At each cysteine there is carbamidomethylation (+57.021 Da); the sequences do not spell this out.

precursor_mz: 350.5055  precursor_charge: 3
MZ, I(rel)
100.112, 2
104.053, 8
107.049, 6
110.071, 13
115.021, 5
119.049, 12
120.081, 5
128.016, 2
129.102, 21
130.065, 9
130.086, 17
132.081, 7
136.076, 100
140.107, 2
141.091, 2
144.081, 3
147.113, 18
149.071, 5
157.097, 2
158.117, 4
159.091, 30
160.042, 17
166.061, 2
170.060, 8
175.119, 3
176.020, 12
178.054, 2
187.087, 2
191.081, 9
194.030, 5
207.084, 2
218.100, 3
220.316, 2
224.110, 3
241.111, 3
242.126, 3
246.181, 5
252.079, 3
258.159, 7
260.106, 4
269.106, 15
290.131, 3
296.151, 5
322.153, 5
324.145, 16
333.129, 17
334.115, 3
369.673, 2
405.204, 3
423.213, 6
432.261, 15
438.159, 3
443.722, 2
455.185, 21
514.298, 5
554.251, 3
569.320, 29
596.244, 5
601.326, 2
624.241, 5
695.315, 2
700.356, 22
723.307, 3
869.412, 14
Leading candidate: YWMHWVK, 99%
Modified residues: none
Molecular formula: C53H68N12O9S
Mass error: -0.6 ppm
Share of listed intensity explained: 64%
Cleavages seen: 6 of 6
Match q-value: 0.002
Interpreted peaks: 104.053 [immonium M] | 110.071 [immonium H] | 129.102 [y1-H2O] | 130.086 [y1-NH3] | 136.076 [immonium Y] | 147.113 [y1] | 159.091 [immonium W] | 241.111 [MH-CO internal] | 246.181 [y2] | 269.106 [MH internal] | 296.151 [y6(3+)] | 322.153 [a2] | 324.145 [HW internal] | 423.213 [HWV internal] | 432.261 [y3] | 443.722 [y6(2+)] | 455.185 [WMH internal] | 554.251 [MHWV internal] | 569.320 [y4] | 700.356 [y5] | 869.412 [y6-NH3]

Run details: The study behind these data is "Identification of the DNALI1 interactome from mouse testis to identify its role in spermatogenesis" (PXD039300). The biological material was derived from Mus musculus. The sample: material: testis; genotype: wild type; treatment: anti-DNALI1 immunoprecipitation; extract: anti-DNALI1 immunoprecipitate; method: Orbitrap Fusion HCD DDA. Proteins were proteolysed with trypsin. These are deconvoluted peaks, so an ion of higher charge, the precursor included, can appear at its 1+ m/z.